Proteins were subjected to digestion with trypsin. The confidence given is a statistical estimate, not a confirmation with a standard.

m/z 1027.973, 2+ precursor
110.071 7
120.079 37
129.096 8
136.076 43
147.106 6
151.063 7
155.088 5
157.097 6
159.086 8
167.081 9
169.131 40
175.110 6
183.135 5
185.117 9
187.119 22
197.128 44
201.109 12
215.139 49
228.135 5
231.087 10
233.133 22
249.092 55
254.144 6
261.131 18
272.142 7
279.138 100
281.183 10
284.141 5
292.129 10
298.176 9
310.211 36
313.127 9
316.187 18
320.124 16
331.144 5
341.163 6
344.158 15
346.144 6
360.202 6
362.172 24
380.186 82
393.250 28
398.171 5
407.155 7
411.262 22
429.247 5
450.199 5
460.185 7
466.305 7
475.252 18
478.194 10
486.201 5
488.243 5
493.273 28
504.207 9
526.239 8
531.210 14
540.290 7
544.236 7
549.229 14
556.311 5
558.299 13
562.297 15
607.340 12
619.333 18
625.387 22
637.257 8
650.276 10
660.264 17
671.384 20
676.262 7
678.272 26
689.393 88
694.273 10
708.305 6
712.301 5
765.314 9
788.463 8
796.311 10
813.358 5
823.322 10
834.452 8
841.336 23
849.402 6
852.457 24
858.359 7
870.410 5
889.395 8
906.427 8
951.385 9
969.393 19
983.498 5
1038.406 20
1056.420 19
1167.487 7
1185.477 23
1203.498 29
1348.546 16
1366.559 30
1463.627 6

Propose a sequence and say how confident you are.
FGDSAAEYQSFYPVLTM(ox)L [99%]

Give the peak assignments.
imm. F 120.08, imm. Y 136.08, int PV 197.13, y(2)-CH4SO 215.14, int TM(ox) 249.09, y(2) 279.14, a(3) 292.13, int PVL 310.21, y(3)-CH4SO 316.19, b(3) 320.12, y(3)-H2O 362.17, y(3) 380.19, int SFY 398.17, b(4) 407.16, int PVLT 411.26, a(5) 450.20, b(5)-H2O 460.19, y(4)-H2O 475.25, b(5) 478.19, y(4) 493.27, b(6) 549.23, int PVLTM(ox) 558.30, a(7) 650.28, b(7)-H2O 660.26, y(6)-H2O 671.38, b(7) 678.27, y(6) 689.39, b(8)-H2O 823.32, y(7)-H2O 834.45, b(8) 841.34, y(7) 852.46, b(9)-H2O 951.39, b(9) 969.39, b(10)-H2O 1038.41, b(10) 1056.42, b(11)-H2O 1185.48, b(11) 1203.50, b(12)-H2O 1348.55, b(12) 1366.56, b(13) 1463.63